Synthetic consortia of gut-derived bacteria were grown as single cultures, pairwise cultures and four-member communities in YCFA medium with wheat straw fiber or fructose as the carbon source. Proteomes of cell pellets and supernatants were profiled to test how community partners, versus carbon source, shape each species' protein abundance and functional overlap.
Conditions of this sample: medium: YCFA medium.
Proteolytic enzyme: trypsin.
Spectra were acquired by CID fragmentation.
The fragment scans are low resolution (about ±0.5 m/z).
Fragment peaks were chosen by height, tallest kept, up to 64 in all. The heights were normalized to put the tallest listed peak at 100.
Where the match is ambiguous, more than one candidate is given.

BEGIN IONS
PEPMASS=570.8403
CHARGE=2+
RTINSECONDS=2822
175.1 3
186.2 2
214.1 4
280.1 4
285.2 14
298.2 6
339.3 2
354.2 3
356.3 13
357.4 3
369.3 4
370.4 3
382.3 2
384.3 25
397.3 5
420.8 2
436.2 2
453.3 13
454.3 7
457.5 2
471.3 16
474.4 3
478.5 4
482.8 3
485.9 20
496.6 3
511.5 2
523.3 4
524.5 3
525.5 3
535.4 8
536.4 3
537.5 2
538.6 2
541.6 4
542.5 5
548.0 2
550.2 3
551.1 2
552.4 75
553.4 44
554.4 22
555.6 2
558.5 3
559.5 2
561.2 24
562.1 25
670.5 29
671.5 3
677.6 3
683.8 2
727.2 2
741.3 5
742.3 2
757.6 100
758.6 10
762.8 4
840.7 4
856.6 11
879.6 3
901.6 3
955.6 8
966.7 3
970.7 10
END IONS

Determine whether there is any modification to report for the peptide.
No, nothing to report.

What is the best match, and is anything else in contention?
AVNVSVPSLVR, high, 99%

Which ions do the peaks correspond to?
y1: 175.1
y4: 474.4
y6: 670.5
y7: 757.6
y8: 856.6
y9: 970.7
y9^2: 485.9
y10^2: 535.4
b3: 285.2
b4: 384.3
b5: 471.3
b10: 966.7
y3-H2O: 369.3
b5-H2O: 453.3
b6-H2O: 552.4
a4: 356.3
parent-H2O^2: 562.1
y6 13C: 671.5
y7 13C: 758.6

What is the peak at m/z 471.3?
Identity of m/z 471.3: b5 - the first 5 residues (AVNVS), charge 1+.

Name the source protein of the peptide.
Metal-dependent carboxypeptidase (SAMN02745229_03509, A0A1M6DD44, Butyrivibrio fibrisolvens), residues 336 to 346.

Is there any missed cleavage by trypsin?
Count: 0.

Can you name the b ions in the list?
b3, b4, b5 and b10.